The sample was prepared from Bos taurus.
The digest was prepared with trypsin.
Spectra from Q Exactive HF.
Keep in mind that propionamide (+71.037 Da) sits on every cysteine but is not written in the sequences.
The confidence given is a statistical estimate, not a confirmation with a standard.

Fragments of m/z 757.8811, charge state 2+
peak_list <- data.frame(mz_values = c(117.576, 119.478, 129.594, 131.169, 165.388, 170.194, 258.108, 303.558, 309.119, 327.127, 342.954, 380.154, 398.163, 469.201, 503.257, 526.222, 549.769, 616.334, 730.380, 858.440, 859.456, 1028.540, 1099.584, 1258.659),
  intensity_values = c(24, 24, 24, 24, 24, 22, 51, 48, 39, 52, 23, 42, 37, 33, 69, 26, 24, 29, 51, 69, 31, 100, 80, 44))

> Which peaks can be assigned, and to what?
1028.540 → y10
1099.584 → y11
503.257 → y5
858.440 → y8
327.127 → b3-18
730.380 → y7
258.108 → b2
398.163 → b4-18
469.201 → b5-18
616.334 → y6
526.222 → b6-18

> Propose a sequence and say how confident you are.
EQSAAGLQNLGAAER
P(correct): 99%

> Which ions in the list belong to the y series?
y5, y6, y7, y8, y10 and y11.